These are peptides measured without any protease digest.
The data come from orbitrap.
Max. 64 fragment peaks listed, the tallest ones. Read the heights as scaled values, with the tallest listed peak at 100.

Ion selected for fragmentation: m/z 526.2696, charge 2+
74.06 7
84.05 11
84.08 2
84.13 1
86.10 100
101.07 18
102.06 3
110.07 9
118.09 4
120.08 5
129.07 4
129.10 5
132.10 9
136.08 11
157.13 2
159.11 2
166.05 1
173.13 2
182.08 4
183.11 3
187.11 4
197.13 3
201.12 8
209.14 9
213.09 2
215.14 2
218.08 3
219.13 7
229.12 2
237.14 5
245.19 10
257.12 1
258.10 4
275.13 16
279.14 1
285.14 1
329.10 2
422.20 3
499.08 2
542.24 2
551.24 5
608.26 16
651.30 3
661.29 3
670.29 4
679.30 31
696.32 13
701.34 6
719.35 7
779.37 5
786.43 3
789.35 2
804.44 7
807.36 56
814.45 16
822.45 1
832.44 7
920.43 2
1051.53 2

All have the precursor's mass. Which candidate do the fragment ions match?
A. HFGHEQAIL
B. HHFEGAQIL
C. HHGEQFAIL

Best fit: B

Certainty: firm
What each peak is: 84.05 immonium E-H2O, 86.10 immonium L/I, 101.07 immonium Q, 102.06 immonium E, 110.07 immonium H, 120.08 immonium F, 129.07 int. GA, 132.10 y1, 245.19 y2, 257.12 int. GAQ, 275.13 b2, 285.14 int. HF, 422.20 b3, 551.24 b4, 608.26 b5, 651.30 a6, 661.29 b6-H2O, 679.30 b6, 789.35 b7-H2O, 807.36 b7, 920.43 b8, 1051.53 prec